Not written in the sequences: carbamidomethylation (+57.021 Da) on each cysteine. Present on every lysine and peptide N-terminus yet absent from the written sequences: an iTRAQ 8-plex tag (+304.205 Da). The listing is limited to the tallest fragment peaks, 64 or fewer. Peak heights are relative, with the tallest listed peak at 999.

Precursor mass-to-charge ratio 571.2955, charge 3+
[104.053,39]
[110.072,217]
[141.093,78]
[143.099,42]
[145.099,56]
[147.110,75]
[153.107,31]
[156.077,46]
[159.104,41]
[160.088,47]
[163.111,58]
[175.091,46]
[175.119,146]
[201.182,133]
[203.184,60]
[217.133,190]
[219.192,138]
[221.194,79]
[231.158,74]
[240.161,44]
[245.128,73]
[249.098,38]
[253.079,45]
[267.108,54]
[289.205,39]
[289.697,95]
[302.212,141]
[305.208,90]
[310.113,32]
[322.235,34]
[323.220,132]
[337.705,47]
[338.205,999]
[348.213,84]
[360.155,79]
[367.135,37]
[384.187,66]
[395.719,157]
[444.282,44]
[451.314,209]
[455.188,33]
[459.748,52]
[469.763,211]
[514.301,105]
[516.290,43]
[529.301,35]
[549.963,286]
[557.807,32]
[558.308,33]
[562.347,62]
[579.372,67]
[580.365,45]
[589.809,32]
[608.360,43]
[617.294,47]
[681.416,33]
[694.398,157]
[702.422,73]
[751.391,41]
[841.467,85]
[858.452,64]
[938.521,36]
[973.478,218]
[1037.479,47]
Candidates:
- RVN[+0.9840]DQLM[+15.9949]MVER [moderate]
- RVN[+0.9840]DQLMM[+15.9949]VER [very weak]
Positional isomers that this scan does not fully resolve.
Neutral mass: 1710.865 Da
Peak identities for the leading candidate:
338.205	b3 2+
549.963	precursor-CH4SO 3+
395.719	b4 2+
175.119	y1
360.155	int MVE
231.158	b1 2+
459.748	b5 2+
1037.479	y8
516.290	b6 2+
104.053	Imm-M
589.809	b7 2+

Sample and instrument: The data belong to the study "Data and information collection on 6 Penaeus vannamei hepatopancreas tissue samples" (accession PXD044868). Material from Penaeus vannamei was analysed. Experimental condition: material: hepatopancreas; treatment: white spot syndrome virus infection; time: 12 h post infection. The proteins underwent trypsin digestion. Mass spectrometer used: Q Exactive HF.